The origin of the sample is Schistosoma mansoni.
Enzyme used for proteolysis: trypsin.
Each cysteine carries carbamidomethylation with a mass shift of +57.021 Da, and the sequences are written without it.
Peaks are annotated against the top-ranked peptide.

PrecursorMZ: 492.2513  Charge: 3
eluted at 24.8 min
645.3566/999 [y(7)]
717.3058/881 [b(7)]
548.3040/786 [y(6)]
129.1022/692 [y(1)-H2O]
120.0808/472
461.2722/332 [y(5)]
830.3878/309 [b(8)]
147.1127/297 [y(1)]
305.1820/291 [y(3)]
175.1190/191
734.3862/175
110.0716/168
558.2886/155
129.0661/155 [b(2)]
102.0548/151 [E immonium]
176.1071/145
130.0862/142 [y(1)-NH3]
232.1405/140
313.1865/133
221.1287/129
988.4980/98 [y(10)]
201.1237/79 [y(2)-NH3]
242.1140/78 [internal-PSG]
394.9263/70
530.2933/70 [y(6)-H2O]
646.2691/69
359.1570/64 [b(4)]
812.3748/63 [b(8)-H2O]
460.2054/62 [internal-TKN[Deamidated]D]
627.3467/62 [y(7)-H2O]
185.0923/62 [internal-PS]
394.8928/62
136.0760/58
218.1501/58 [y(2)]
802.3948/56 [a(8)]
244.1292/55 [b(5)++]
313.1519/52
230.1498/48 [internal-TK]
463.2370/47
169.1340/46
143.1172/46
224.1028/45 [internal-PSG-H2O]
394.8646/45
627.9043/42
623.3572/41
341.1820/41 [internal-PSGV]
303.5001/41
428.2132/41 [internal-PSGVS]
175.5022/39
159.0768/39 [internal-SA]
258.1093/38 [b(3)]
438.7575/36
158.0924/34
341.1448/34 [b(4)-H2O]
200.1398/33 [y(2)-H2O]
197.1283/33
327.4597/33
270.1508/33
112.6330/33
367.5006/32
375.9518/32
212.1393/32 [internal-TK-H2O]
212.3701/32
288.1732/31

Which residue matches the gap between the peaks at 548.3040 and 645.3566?
The difference is 97.0526, which corresponds to proline (P), residue mass 97.0528.

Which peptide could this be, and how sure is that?
* AGETKN[Deamidated]DLPSGVSAK: 0.98